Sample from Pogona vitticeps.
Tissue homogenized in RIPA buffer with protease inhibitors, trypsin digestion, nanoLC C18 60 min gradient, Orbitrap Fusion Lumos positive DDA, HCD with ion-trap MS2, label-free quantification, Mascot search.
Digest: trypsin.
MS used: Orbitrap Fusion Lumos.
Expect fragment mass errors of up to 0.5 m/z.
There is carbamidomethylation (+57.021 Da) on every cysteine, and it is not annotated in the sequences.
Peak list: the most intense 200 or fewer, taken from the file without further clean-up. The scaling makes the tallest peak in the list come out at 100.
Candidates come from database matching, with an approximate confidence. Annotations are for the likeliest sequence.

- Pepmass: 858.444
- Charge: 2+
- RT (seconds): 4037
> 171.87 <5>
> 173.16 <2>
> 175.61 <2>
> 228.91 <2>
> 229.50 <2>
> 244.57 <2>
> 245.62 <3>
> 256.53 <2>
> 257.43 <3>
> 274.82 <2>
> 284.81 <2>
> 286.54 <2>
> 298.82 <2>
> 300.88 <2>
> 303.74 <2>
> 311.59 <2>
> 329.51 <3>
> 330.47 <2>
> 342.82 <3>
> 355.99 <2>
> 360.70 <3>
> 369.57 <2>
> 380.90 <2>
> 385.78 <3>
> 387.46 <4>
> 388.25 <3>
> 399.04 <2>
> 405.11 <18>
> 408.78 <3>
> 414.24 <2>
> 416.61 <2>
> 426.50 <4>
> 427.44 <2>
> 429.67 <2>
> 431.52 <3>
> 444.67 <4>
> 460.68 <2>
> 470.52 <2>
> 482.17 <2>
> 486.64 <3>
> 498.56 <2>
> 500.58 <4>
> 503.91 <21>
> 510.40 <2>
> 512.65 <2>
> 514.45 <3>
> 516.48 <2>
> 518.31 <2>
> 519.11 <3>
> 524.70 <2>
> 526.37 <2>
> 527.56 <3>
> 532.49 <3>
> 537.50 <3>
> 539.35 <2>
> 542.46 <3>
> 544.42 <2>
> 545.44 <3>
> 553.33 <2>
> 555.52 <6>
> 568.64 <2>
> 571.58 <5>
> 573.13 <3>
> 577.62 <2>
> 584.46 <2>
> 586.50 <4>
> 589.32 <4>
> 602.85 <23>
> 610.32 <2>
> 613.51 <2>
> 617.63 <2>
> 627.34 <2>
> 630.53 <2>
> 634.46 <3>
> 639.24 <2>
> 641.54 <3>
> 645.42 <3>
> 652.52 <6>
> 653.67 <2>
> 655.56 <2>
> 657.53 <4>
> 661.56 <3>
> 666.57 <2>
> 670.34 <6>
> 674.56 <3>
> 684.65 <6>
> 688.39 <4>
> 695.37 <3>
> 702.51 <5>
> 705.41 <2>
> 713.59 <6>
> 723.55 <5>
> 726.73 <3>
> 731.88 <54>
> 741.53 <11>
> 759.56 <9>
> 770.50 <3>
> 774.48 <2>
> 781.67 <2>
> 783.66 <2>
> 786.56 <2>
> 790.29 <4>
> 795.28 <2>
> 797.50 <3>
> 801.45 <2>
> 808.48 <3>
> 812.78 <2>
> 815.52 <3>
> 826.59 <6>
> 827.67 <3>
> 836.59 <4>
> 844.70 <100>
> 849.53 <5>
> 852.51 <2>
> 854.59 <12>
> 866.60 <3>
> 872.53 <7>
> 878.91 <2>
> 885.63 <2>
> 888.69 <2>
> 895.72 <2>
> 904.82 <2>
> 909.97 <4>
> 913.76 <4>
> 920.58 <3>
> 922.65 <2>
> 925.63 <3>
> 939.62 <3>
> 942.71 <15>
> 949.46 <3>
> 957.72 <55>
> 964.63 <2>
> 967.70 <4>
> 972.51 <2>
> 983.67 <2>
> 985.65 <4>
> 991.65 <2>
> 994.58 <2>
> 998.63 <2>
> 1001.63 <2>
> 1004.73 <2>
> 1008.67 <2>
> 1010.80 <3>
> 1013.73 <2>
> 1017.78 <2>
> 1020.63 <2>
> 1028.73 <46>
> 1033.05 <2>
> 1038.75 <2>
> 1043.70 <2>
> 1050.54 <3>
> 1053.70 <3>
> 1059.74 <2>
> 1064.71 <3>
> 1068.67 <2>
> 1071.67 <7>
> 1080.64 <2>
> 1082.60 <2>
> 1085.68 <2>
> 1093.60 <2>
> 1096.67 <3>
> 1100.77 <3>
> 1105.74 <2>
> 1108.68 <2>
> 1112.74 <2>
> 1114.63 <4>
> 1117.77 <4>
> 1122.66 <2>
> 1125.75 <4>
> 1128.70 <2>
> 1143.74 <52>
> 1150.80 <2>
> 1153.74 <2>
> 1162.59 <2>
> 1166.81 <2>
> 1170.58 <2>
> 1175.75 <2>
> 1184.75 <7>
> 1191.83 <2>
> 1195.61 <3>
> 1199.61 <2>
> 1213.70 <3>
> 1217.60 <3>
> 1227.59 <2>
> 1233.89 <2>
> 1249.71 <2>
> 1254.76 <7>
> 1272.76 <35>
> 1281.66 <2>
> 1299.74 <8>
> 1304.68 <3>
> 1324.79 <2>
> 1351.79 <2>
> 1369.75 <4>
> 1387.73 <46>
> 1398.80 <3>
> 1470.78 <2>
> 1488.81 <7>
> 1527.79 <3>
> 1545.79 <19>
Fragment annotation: 731.88 y(6), 844.70 y(7), 957.72 y(8), 1028.73 y(9), 1143.74 y(10), 1272.76 y(11), 1387.73 y(12), 1488.81 y(13), 1545.79 y(14), 688.39 b(7), 759.56 b(8), 872.53 b(9), 985.65 b(10), 1114.63 b(11), 1213.70 b(12), 1125.75 y(10)-H2O, 1254.76 y(11)-H2O, 670.34 b(7)-H2O, 741.53 b(8)-H2O, 854.59 b(9)-H2O, 1096.67 b(11)-H2O, 545.44 a(6)
Assignment: GLGTDEDAIIEVVTQR [high, 99%]
Modifications: none
Elemental formula: C72H122N20O28
Species: Pogona vitticeps
Precursor neutral mass: 1714.873 Da